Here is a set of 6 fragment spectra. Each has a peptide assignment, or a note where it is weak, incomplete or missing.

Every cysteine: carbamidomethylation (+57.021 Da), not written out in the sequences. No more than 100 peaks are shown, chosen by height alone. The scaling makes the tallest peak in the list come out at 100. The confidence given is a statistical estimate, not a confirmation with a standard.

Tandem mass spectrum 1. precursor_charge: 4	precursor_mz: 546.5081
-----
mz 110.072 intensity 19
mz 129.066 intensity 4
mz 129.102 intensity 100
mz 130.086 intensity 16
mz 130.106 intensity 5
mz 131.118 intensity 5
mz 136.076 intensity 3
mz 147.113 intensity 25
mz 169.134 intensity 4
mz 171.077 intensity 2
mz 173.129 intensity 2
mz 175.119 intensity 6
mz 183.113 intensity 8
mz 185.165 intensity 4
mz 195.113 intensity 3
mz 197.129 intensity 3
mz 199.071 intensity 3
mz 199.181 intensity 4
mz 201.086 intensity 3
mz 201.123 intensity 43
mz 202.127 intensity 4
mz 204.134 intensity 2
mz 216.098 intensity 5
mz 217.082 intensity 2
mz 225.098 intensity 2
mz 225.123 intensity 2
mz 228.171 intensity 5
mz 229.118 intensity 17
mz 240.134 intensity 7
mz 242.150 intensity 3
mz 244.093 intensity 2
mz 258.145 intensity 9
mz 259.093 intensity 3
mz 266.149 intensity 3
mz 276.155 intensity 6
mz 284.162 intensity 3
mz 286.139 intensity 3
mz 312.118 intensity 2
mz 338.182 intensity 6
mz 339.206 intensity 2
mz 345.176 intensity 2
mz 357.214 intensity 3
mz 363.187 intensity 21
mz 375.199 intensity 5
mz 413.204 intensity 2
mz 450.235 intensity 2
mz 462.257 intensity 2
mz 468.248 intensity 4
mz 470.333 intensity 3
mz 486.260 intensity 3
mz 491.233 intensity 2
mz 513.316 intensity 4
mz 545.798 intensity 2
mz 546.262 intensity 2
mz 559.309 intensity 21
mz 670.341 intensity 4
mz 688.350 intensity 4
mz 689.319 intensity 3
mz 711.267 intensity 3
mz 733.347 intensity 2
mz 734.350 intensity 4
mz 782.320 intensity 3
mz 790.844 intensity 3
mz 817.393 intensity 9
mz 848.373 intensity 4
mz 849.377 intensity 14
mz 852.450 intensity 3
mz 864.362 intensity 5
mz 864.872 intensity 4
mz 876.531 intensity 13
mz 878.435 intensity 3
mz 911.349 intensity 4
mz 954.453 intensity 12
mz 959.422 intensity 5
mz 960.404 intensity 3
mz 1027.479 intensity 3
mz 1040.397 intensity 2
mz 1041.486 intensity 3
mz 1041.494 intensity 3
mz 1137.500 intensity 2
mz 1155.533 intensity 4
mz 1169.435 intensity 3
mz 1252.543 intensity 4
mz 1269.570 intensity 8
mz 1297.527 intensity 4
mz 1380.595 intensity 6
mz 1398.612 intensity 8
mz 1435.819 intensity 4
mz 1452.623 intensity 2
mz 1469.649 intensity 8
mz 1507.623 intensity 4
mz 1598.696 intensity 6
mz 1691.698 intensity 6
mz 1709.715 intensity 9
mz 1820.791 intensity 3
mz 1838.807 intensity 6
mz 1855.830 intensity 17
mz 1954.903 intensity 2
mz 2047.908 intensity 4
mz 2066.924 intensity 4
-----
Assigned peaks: y1 147.113, y2 276.155, y3 363.187, y4 462.257, y5 559.309, y6 688.350, y7 817.393, y8 954.453, y9 1041.486, y10 1155.533, y11 1269.570, y12 1398.612, y13 1469.649, y14 1598.696, y16 1855.830, y17 1954.903, b2 229.118, y1-H2O 129.102, y1-NH3 130.086, y2-H2O 258.145, y3-H2O 345.176, y6-H2O 670.341, y11-NH3 1252.543, y12-H2O 1380.595, y13-NH3 1452.623, y14-H2O^2 790.844, y15-H2O 1709.715, y16-NH3 1838.807, y18-NH3 2066.924, b5-H2O^2 284.162, a2 201.123, int(PV-CO) 169.134, int(PV) 197.129, int(SE-H2O) 199.071, int(EA) 201.086, int(EN-CO) 216.098, int(SE) 217.082, int(SH) 225.098, int(VK) 228.171, int(EN) 244.093, int(EE) 259.093, int(EVK-H2O) 339.206, int(EVK) 357.214, int(EPVS) 413.204, immonium H 110.072, y1-H2O iso1 130.106, a2 iso1 202.127
Proposed peptide: VEVKEEAENNSHEEPVSEK (0.99)

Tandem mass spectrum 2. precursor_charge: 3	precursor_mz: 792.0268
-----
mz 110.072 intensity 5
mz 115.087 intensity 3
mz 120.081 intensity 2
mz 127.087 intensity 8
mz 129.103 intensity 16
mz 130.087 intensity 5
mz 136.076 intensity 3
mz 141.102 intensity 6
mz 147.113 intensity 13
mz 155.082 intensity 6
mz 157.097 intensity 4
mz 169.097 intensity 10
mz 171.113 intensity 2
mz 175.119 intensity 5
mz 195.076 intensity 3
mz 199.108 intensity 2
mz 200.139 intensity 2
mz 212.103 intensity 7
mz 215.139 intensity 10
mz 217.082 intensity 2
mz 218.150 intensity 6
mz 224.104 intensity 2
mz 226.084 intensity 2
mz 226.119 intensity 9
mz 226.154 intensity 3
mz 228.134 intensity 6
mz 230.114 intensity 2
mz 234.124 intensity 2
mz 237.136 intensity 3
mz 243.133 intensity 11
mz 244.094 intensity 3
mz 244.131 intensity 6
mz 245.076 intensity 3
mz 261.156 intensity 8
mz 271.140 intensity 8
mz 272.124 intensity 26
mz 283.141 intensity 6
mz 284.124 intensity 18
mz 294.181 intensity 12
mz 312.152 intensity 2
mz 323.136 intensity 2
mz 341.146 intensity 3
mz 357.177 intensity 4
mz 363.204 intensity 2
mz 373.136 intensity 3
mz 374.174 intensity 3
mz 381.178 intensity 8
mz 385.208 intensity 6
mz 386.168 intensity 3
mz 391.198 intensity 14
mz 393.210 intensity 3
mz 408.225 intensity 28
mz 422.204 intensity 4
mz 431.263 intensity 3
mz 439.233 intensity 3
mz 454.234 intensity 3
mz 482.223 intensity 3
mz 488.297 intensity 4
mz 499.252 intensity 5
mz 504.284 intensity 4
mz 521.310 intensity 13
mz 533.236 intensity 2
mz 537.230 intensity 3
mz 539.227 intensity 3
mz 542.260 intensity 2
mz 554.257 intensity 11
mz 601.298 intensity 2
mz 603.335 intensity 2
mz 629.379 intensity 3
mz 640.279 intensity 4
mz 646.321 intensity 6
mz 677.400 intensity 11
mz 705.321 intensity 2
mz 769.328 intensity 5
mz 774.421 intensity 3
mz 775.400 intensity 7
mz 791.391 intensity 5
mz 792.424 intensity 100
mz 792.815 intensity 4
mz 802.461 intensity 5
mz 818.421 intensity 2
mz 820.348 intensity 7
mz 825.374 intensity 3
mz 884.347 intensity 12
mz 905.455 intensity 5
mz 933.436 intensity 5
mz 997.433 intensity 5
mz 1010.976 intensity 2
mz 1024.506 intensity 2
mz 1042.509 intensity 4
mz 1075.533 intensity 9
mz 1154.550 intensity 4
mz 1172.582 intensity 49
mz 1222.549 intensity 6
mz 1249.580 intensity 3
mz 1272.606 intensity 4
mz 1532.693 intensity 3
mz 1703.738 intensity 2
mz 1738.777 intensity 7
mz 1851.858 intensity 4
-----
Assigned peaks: y1 147.113, y2 261.156, y4 539.227, y5 640.279, y6 769.328, y7 884.347, y8 997.433, y10 1222.549, b2 157.097, b3 271.140, b5 439.233, b6 554.257, b13 1249.580, y1-NH3 130.087, y2-NH3 244.131, y6-CH4SO 705.321, y7-CH4SO 820.348, y8-CH4SO 933.436, b5-NH3 422.204, b6-NH3 537.230, a2 129.103, int(NPA) 283.141, int(PAD) 284.124, int(QID) 357.177, int(PADP) 381.178, int(PADPT) 482.223, int(PTTQN) 542.260
Proposed peptide: VGNPADPTTQNGPQIDETM[Oxidation]MNK (0.65); alternatively VGNPADPTTQNGPQIDETMM[Oxidation]NK (0.35)

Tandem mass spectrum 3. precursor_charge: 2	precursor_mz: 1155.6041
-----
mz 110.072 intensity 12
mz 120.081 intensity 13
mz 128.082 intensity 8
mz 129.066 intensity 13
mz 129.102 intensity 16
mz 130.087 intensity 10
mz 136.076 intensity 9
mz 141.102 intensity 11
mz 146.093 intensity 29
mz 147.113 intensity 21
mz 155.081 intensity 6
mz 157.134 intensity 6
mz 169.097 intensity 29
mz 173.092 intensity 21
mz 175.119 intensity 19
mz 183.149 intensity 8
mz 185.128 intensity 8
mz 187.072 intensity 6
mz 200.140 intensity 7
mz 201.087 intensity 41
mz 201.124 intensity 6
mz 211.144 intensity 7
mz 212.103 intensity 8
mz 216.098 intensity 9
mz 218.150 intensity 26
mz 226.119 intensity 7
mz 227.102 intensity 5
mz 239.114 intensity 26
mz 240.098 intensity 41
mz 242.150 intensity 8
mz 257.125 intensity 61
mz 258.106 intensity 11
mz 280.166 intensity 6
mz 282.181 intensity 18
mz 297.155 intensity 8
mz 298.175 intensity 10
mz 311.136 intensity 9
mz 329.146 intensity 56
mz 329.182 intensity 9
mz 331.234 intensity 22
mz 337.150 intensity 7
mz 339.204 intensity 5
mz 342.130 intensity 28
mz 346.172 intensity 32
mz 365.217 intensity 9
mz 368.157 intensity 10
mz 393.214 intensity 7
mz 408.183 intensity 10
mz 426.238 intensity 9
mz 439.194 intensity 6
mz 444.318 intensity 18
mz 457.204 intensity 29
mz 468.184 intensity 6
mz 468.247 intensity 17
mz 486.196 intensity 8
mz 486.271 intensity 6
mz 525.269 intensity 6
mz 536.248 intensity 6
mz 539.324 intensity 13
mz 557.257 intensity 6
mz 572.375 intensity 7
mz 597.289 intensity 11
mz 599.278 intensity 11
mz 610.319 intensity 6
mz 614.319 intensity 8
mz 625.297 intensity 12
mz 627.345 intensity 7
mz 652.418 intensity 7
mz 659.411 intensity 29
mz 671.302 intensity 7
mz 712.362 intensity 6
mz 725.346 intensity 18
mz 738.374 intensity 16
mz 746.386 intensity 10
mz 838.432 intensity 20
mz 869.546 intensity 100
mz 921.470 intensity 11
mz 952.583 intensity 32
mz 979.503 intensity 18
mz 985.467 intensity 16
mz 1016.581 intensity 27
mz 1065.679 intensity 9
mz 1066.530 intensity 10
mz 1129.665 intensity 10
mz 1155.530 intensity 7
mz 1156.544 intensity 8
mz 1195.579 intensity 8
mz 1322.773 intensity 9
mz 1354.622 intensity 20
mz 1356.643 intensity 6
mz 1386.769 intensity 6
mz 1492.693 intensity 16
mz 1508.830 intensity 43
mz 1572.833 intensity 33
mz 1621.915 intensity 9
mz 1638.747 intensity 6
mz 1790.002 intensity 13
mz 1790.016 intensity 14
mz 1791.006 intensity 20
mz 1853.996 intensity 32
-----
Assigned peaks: y1 147.113, y2 218.150, y3 331.234, y4 444.318, y5 572.375, y6 659.411, y8 869.546, y9 1016.581, y10 1129.665, y12 1386.769, y14 1572.833, y17 1853.996, b2 201.087, b3 329.146, b4 457.204, b6 625.297, b7 738.374, y1-H2O 129.102, y1-NH3 130.087, y2-H2O 200.140, y2-NH3 201.124, y9-CH4SO 952.583, y12-CH4SO 1322.773, y14-CH4SO 1508.830, y15-CH4SO 1621.915, y17-CH4SO 1790.002, b3-H2O 311.136, b4-H2O 439.194, b5-H2O 536.248, a2 173.092, int(ALG) 242.150, int(PLS-H2O) 280.166, int(PAL) 282.181, int(QPA) 297.155, int(PLS) 298.175, int(LSQ) 329.182, int(PALG) 339.204, int(PLSQ) 426.238, int(PALGE) 468.247, int(PALGEE) 597.289, y17-CH4SO iso1 1791.006
Proposed peptide: AEQQPALGEEQIM[Oxidation]PLSQLLAK (0.99)

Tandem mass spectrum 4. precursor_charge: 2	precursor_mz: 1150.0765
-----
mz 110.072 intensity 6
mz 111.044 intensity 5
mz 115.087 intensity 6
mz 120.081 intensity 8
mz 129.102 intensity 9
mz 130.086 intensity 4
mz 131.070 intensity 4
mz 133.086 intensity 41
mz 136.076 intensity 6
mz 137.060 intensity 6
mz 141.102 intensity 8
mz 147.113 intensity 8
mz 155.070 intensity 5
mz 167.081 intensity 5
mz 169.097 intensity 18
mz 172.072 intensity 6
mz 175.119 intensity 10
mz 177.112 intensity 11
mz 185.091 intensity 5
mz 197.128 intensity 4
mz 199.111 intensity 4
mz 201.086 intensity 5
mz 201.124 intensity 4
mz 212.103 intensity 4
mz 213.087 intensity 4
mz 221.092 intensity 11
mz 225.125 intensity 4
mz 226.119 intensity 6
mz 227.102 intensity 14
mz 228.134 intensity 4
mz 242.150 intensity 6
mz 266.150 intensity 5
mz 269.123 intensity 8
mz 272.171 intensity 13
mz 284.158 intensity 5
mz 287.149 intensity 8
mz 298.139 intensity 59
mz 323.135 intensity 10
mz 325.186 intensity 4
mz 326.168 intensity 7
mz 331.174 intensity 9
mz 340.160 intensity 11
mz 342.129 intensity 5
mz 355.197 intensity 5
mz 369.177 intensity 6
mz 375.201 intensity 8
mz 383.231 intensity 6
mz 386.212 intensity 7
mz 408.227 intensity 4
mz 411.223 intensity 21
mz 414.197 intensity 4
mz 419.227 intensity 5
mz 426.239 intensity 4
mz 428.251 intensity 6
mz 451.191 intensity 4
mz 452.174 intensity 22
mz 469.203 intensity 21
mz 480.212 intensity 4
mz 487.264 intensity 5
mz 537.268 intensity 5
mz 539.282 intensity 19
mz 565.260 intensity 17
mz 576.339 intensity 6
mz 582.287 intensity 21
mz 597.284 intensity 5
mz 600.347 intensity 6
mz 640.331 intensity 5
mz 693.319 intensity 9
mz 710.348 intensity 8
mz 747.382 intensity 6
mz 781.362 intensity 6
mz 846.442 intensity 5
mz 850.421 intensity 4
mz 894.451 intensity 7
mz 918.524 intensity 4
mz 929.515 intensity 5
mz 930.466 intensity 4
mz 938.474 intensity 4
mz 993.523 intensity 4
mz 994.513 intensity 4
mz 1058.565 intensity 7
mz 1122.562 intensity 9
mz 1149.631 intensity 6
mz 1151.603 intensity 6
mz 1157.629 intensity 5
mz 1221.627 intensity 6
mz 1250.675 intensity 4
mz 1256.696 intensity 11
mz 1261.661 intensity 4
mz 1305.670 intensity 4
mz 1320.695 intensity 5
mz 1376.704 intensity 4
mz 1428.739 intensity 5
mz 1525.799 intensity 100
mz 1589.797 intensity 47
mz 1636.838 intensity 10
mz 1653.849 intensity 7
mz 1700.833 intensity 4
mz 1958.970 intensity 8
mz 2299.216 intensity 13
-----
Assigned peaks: y1 175.119, y2 272.171, y3 386.212, y4 487.264, y5 600.347, y6 747.382, y7 846.442, y8 993.523, y9 1122.562, y10 1221.627, y11 1320.695, y14 1589.797, b2 172.072, b3 269.123, b4 340.160, b5 469.203, b6 582.287, b7 710.348, y8-CH4SO 929.515, y9-CH4SO 1058.565, y10-CH4SO 1157.629, y11-CH4SO 1256.696, y13-CH4SO 1428.739, y14-CH4SO 1525.799, y15-CH4SO 1653.849, y15-NH3 1700.833, y15-H2O^2 850.421, b4-NH3 323.135, b5-H2O 451.191, b5-NH3 452.174, b6-NH3 565.260, b7-NH3 693.319, int(PAE) 298.139, int(PGDV) 369.177, int(PAEL) 411.223, int(PAELQ) 539.282, int(PGDVVE) 597.284, immonium F 120.081
Proposed peptide: GNPAELQPGDVVEFVM[Oxidation]LTNPR (0.98)

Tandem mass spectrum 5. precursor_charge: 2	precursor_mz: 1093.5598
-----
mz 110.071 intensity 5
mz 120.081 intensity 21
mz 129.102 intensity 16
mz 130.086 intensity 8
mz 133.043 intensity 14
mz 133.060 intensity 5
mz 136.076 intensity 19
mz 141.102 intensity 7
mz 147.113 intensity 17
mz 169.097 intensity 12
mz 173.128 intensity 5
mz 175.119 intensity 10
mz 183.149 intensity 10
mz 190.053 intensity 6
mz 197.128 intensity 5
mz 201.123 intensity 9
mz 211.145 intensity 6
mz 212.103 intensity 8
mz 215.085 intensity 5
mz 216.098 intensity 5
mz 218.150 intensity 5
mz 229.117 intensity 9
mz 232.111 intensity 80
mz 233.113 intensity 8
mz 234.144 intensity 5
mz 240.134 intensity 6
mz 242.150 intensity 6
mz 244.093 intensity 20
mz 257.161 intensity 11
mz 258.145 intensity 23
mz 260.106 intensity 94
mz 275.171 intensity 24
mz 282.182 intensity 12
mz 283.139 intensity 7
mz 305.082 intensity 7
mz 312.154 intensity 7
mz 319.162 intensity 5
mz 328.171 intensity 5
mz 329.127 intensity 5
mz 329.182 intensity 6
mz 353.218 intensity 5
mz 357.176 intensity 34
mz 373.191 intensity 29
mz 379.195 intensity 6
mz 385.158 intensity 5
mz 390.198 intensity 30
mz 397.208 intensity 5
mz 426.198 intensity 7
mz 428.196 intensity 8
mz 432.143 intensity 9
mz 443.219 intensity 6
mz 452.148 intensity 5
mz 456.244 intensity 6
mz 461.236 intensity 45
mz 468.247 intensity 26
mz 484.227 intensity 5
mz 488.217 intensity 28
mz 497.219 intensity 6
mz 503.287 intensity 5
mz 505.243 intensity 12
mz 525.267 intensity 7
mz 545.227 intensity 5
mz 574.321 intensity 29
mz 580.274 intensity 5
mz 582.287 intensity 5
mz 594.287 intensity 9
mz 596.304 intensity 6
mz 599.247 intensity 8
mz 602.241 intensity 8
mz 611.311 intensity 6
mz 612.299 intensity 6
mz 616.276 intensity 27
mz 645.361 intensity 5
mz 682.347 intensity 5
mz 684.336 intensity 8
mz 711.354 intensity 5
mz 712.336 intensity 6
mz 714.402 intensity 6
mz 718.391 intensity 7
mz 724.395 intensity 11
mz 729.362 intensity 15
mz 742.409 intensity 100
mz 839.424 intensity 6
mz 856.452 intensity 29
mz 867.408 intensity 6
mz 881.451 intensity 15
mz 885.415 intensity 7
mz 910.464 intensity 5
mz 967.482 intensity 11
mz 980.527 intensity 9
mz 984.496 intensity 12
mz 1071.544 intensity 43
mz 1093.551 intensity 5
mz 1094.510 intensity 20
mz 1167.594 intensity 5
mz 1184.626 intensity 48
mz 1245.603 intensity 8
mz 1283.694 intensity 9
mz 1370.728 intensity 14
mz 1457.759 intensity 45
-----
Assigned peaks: y1 147.113, y2 275.171, y3 390.198, y4 461.236, y5 574.321, y6 645.361, y7 742.409, y8 856.452, y10 1071.544, y11 1184.626, y12 1283.694, y13 1370.728, y14 1457.759, b2 260.106, b3 373.191, b4 488.217, b5 616.276, b6 729.362, y1-H2O 129.102, y1-NH3 130.086, y2-H2O 257.161, y2-NH3 258.145, y7-H2O 724.395, y8-NH3 839.424, y9-NH3 967.482, y11-NH3 1167.594, b5-NH3 599.247, b6-H2O 711.354, b6-NH3 712.336, b8-H2O 885.415, a1 133.043, a2 232.111, int(PA-CO) 141.102, int(PA) 169.097, int(IS-CO) 173.128, int(IS) 201.123, int(NP) 212.103, int(SQ) 216.098, int(LD) 229.117, int(QI) 242.150, int(DQ) 244.093, int(PAL) 282.182, int(NPA) 283.139, int(QIS) 329.182, int(PALA) 353.218, int(LDQ) 357.176, int(VLDQ) 456.244, int(PALAD) 468.247, int(PALADQ) 596.304, a2 iso1 233.113
Proposed peptide: CVLDQISSVLSQNPALADQK (0.99)

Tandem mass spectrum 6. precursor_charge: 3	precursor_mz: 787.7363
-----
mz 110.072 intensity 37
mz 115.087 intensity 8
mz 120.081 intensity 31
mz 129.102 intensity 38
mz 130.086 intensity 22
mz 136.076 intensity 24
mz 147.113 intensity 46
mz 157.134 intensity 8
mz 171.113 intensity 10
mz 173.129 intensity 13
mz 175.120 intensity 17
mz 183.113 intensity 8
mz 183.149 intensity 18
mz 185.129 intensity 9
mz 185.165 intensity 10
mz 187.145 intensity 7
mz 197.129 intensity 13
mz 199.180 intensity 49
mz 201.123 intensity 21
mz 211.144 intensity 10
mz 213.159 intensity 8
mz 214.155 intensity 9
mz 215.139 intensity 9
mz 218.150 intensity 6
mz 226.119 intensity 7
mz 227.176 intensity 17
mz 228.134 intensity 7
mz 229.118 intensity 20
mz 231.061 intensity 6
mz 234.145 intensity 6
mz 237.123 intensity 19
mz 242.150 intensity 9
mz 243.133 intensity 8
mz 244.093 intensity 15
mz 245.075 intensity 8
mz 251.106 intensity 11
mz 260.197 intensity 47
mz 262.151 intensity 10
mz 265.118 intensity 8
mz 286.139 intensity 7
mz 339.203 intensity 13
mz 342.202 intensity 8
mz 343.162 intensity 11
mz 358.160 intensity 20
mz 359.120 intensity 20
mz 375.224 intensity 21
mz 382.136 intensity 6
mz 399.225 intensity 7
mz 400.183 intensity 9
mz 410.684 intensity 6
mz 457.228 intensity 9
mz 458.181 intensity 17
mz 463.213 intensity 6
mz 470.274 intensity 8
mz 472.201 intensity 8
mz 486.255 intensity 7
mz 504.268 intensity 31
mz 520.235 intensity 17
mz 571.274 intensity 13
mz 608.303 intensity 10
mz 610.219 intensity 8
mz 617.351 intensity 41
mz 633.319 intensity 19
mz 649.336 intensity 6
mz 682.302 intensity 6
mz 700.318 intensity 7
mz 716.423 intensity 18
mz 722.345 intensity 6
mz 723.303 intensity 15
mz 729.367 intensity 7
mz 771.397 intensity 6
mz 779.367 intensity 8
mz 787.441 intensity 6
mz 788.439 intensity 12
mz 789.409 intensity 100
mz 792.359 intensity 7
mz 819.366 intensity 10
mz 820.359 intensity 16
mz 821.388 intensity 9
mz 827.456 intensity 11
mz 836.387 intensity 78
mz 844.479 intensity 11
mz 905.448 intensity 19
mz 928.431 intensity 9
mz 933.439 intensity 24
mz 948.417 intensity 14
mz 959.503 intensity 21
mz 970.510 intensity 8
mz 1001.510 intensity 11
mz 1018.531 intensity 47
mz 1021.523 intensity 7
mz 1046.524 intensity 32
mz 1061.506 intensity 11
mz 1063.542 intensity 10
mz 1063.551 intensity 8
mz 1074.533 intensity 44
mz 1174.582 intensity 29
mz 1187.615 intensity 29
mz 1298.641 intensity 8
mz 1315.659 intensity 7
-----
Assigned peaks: y1 147.113, y2 260.197, y3 375.224, y4 504.268, y5 617.351, y6 716.423, y7 844.479, y8 959.503, y9 1074.533, y10 1187.615, y11 1315.659, b2 227.176, b3 342.202, b5 608.303, b6 722.345, b7 779.367, b8 836.387, b9 933.439, b10 1046.524, b11 1174.582, y1-H2O 129.102, y1-NH3 130.086, y4-H2O 486.255, y7-NH3 827.456, y11-NH3 1298.641, y11-H2O^2 649.336, b8-NH3 819.366, a2 199.180, a9 905.448, a10 1018.531, int(PL-CO) 183.149, int(VI-CO) 185.165, int(LD-CO) 201.123, int(PL) 211.144, int(VI) 213.159, int(LQ-CO) 214.155, int(IE-CO) 215.139, int(QV) 228.134, int(LD) 229.118, int(DD) 231.061, int(LQ) 242.150, int(IE) 243.133, int(DQ) 244.093, int(DE) 245.075, int(PLQ) 339.203, int(DQV) 343.162, int(LDE) 358.160, int(DDQ) 359.120, int(DEH) 382.136, int(VIED) 457.228, int(QLDD) 472.201, immonium H 110.072
Proposed peptide: LLDEHNGGPLQLDDQVIEDIK (0.99)

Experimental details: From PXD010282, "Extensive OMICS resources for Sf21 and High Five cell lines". The study's record names Spodoptera frugiperda and Trichoplusia ni. Cleaved with trypsin. Fragment peaks have been charge-reduced to 1+ wherever their charge could be determined.